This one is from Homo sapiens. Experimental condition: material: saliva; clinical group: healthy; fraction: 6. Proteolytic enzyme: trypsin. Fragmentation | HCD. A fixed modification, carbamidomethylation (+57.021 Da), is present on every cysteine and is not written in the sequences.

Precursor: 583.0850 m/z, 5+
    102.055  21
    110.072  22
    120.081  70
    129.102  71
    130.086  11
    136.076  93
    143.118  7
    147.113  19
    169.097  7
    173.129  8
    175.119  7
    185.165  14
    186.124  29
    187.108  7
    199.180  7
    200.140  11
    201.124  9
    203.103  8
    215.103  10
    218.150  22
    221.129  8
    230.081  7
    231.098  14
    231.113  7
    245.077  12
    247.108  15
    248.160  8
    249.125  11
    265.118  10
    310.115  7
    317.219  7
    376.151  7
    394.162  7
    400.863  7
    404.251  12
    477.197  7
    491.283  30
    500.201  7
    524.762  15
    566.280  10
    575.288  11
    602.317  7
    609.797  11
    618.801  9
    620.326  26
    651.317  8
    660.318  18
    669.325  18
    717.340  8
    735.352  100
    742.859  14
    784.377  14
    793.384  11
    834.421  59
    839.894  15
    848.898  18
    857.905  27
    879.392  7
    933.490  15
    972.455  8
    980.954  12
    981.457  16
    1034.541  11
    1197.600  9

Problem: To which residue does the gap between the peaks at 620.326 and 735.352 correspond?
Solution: The gap is 115.026, which matches aspartate (D), residue mass 115.027.

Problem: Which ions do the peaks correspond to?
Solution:
147.11  y1 +K
218.15  y2 +A
317.22  y3 +V
404.25  y4 +S
491.28  y5 +S
620.33  y6 +E
735.35  y7 +D
834.42  y8 +V
933.49  y9 +V
1034.54  y10 +T
1197.60  y11 +Y
186.12  b2 +GK
524.76  b9^2
575.29  b10^2 +T
618.80  b11^2 +S
669.33  b12^2 +T
742.86  b13^2 +F
793.38  b14^2 +T
857.91  b15^2 +E
129.10  y1-H2O
130.09  y1-NH3
200.14  y2-H2O
201.12  y2-NH3
602.32  y6-H2O
717.34  y7-H2O
169.10  b2-NH3
566.28  b10-H2O^2
609.80  b11-H2O^2
784.38  b14-H2O^2
848.90  b15-H2O^2
980.95  b17-H2O^2
187.11  int SV
203.10  int TE-CO
215.10  int VD
221.13  int TF-CO
231.10  int TE
231.11  int TF-H2O
245.08  int DE
247.11  int YT-H2O
249.13  int TF
265.12  int YT
376.15  int TEY-H2O
394.16  int TEY
102.06  E immonium
110.07  H immonium
120.08  F immonium
136.08  Y immonium
981.46  b17-H2O^2 13C

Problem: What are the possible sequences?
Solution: GKPVHHFMNTSTFTEYTVVDESSVAK
Match probability: 0.99

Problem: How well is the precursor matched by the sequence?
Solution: Expected m/z 583.0844; deviation +1.0 ppm.

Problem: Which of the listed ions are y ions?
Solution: y1, y2, y3, y4, y5, y6, y7, y8, y9, y10 and y11.

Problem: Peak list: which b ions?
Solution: b2, b9, b10, b11, b12, b13, b14 and b15.